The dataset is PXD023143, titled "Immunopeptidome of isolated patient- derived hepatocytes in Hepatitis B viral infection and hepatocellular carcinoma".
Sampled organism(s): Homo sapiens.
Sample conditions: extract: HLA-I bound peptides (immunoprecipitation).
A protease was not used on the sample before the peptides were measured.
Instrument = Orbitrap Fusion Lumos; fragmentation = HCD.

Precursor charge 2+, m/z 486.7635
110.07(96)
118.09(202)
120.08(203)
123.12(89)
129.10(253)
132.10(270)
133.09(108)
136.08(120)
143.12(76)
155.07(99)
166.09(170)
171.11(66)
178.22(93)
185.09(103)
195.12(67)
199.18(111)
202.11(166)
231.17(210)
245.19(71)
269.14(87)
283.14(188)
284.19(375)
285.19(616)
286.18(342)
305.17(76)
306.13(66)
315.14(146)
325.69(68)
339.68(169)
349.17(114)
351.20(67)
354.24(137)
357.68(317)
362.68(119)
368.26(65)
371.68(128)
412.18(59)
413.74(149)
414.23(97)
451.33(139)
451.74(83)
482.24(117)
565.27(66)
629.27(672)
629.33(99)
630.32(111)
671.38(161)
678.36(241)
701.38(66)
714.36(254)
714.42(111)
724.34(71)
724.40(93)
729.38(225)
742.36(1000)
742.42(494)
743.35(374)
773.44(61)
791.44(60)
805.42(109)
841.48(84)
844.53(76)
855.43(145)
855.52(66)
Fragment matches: 110.07 = imm H; 118.09 = y(1); 231.17 = y(2); 306.13 = b(6)-H2O++; 315.14 = b(6)++; 362.68 = b(7)-H2O++; 371.68 = b(7)++; 482.24 = b(5); 565.27 = b(6)-CH4SO; 629.27 = b(6); 678.36 = b(7)-CH4SO; 714.36 = a(7); 724.34 = b(7)-H2O; 742.36 = b(7); 791.44 = b(8)-CH4SO
Best match: GTSHVM[Oxidation]LIV
Certainty: near certain, 99%
Alternative assignments: -
Explained intensity: 32%; Bond coverage: 4 of 8; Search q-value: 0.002; From protein: Solute carrier organic anion transporter family member 1B1 (SLCO1B1, Q9Y6L6); Location: 552-560; Protein's organism: Homo sapiens; Precursor neutral mass: 971.512 Da; Stretches of unproven order: G1-V5